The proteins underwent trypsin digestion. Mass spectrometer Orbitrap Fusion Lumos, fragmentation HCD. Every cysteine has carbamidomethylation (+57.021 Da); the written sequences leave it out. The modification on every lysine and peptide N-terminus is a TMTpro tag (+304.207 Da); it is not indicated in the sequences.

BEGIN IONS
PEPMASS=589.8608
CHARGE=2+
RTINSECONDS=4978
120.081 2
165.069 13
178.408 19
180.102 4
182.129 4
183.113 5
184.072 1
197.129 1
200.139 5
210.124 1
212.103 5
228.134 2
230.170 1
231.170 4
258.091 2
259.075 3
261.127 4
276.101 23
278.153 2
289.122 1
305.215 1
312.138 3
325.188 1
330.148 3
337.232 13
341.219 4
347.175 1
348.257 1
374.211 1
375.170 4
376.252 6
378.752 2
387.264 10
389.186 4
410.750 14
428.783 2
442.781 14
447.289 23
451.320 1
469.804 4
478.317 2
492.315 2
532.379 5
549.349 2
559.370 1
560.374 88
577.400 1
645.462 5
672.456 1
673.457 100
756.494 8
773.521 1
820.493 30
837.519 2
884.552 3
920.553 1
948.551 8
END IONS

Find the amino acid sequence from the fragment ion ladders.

Precursor neutral mass is 1177.707 Da (m/z 589.8608, charge state 2+).

From a start of one proton (1.007), the b ions read from the N-terminal end:
b1 376.252: +375.245 = A with the terminal +304.21
b2 447.289: +71.037 = A
b3 560.374: +113.085 = L/I
b4 673.457: +113.083 = L/I
b5 820.493: +147.036 = M(+15.99)
b6 948.551: +128.058 = Q
How far from the last b ion to MH+ minus water? 212.15 = a gap that fits L/I + V (order open)

From these steps alone: AALLM(ox)Q[gap 212.15]. Each L may be isoleucine.

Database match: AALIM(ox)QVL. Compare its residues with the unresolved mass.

VL weighs 212.152, for the gap of 212.15.
Its calculated mass is 1177.707 Da, and the precursor gives 1177.707.

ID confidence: confident
Annotation:
b4: 673.46
b3: 560.37
b5: 820.49
b2: 447.29
int. M(ox)Q: 276.10
b5-CH4SO: 756.49
b6: 948.55
b1: 376.25
a4: 645.46
int. QV-CO: 200.14
a3: 532.38
y3-H2O: 341.22
int. M(ox)QV: 375.17
y2: 231.17
int. IM(ox)Q: 389.19
int. IM(ox): 261.13
b6-CH4SO: 884.55
int. QV: 228.13
whole tag: 305.22
a6: 920.55
int. LIM(ox): 374.21
a1: 348.26